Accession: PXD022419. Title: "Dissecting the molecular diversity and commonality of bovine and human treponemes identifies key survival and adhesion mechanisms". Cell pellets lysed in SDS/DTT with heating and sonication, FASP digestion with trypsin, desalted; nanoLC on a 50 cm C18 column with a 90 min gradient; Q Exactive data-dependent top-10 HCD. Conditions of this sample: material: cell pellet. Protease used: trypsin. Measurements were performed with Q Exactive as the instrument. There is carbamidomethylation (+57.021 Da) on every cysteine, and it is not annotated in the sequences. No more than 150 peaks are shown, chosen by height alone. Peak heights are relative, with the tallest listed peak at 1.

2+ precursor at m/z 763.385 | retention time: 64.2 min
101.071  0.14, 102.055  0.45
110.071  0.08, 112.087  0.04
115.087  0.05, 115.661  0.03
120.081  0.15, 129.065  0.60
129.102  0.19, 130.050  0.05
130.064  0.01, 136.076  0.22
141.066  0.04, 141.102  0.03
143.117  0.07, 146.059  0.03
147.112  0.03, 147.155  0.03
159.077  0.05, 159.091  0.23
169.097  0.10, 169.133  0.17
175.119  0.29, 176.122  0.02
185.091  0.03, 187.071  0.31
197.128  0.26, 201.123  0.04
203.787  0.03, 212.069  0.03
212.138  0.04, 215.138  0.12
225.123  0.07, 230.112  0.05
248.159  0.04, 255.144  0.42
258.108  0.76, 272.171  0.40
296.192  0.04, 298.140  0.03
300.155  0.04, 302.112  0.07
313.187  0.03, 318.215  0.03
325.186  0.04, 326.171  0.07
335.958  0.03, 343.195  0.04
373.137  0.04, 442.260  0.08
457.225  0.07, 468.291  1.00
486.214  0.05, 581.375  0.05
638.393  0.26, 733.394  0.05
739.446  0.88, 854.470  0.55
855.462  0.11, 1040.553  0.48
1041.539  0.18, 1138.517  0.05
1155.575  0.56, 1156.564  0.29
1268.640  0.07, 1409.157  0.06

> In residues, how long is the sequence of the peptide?
Peptide length = 14 residues.

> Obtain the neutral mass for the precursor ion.
(m/z − 1.00728) × 2 = 1524.755 Da.

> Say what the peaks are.
175.119 y1; 272.171 y2; 468.291 y4; 581.375 y5; 638.393 y6; 739.446 y7; 854.470 y8; 1040.553 y9; 1155.575 y10; 129.065 b2; 258.108 b3; 486.214 b5; 255.144 y2-NH3; 101.071 a2; 230.112 a3; 141.066 int(TG-H2O); 159.077 int(TG); 169.133 int(PV-CO); 187.071 int(GE); 197.128 int(PV); 300.155 int(GEI); 302.112 int(DW); 102.055 Imm-E; 112.087 Imm-R-NH3; 159.091 Imm-W; 176.122 y1 isotope

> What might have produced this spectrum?
AGEIDWDTGIPVPR (confidence 99%)